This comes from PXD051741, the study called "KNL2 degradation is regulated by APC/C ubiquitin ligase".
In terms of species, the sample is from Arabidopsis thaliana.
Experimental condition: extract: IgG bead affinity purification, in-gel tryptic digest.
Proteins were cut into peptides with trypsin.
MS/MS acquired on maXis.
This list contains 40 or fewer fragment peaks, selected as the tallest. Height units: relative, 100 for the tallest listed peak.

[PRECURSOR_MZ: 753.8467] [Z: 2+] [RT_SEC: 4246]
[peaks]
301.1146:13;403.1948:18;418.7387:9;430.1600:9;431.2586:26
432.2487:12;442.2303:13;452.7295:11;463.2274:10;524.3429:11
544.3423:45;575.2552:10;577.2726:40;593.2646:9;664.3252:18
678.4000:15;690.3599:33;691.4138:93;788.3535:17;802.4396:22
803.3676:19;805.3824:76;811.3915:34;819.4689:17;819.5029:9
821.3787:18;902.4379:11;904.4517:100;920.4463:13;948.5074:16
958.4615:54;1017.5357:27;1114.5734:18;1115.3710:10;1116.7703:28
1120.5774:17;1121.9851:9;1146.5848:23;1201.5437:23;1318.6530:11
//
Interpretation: ASFNEFFNMLMR
Estimated confidence: highly likely, 90%
Modified residues: none
Monoisotopic mass: 1505.6795 Da
Share of listed intensity explained: 13%
Cleavages seen: 4 of 11
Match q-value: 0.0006
Order not fixed by the main ion series: A1-E5, N8-L10, M11-R12
Explained peaks:
- y7+, 958.46
- y6+, 811.39
- b10+, 1201.54
- y5+, 664.33